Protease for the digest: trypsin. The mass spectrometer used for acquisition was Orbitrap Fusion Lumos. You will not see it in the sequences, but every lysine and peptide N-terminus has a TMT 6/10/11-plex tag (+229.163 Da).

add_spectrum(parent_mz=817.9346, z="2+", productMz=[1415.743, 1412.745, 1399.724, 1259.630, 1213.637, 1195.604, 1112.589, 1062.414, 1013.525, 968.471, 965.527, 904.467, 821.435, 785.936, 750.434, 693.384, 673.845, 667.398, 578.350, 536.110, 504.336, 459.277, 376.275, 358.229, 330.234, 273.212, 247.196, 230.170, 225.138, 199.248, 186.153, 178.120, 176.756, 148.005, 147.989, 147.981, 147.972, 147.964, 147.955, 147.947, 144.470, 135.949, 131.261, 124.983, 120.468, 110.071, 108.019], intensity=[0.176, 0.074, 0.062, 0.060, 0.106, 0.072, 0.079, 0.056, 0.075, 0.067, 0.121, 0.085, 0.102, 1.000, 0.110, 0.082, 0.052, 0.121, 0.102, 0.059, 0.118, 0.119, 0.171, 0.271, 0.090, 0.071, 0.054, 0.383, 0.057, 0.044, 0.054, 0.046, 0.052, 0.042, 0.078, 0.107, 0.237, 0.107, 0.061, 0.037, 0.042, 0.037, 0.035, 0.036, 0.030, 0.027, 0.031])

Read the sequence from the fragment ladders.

The precursor is at m/z 817.9346, its charge is 2+, and its neutral mass is 1633.855 Da.

Beginning at water plus a proton (19.018), read the y ions from the C-terminus:
y1 376.275: +357.257 = K(+229.16)
y2 504.336: +128.061 = Q
y3 667.398: +163.062 = Y
Final y -> MH+: 967.46 = an unresolved gap

Start at 1.007 (a proton) and follow the b series from the N-terminus:
b1 358.229: +357.222 = Q with the terminal +229.16
b2 459.277: +101.048 = T
b4 693.384: +234.107 = possibly A + Y, or F + S, or H + P (order not shown)
b5 821.435: +128.051 = Q
b6 968.471: +147.036 = M(+15.99)
From the last b ion up to MH+ less water: 648.38 = an unresolved gap

From these steps alone: QT<234.107>QM[Oxidation]YQK.

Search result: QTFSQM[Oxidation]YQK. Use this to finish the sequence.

- FS: calculated 234.100, observed 234.107
Whole peptide: calculated 1633.854 Da, measured 1633.855.

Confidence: near certain
Annotated peaks:
  785.936 parent-CH4SO++
  230.170 tag ion
  358.229 b1+
  376.275 y1+
  667.398 y3+
  965.527 y6-CH4SO+
  459.277 b2+
  504.336 y2+
  750.434 y4-CH4SO+
  1213.637 y8-CH4SO+
  821.435 b5+
  578.350 a3+
  330.234 a1+
  904.467 b6-CH4SO+
  693.384 b4+
  1112.589 y7-CH4SO+
  968.471 b6+
  1259.630 y8-H2O+